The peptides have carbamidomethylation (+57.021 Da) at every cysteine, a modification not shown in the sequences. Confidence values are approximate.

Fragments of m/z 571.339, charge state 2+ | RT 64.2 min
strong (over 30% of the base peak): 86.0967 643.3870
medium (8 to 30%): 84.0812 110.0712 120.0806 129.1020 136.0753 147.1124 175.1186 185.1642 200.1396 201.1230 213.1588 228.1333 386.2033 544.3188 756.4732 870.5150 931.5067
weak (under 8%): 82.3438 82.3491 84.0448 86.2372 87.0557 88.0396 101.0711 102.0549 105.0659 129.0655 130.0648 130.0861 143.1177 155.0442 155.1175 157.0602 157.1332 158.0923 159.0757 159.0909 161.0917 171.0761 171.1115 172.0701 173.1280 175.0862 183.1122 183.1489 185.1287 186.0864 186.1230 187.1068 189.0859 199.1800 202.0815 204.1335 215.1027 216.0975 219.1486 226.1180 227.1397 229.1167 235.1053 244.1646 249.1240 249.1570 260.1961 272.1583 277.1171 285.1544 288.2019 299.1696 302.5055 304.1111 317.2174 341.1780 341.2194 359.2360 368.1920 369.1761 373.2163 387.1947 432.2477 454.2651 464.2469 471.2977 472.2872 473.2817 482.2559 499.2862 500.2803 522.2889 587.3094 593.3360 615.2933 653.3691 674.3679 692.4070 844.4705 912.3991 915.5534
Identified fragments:
86.0967,immonium L/I
643.3870,y6
870.5150,y8
544.3188,y5
185.1642,internal IV-28
228.1333,internal IN
756.4732,y7
175.1186,y1
200.1396,internal IN-28
213.1588,internal IV
386.2033,b4
272.1583,b3
473.2817,y4
159.0757,b2
499.2862,b5
285.1544,internal GIN
87.0557,immonium N
143.1177,internal GI-28
171.1115,internal GI
369.1761,b4-17
482.2559,b5-17
244.1646,a3
299.1696,internal NAL
368.1920,b4-18
341.2194,internal INI
186.0864,internal AN
158.0923,y1-17
359.2360,y3
288.2019,y2
185.1287,internal AL
157.1332,internal AL-28
First choice: TGINIVANALR
Posterior probability: 99%
Other contenders: none found
Modified residues: none
Chemical formula: C49H88N16O15
Cleavages seen: 9 of 10
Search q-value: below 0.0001
From protein: Heat shock protein 60 (100114031, A0A7M7G1E7)
Position in protein: 460-470
Protein's organism: Nasonia vitripennis
Precursor neutral mass: 1140.663 Da

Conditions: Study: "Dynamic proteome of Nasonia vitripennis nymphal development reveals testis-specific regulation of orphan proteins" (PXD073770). The sample was obtained from Nasonia vitripennis. Peptides were produced with trypsin as the protease. The measurements were made on Q Exactive HF.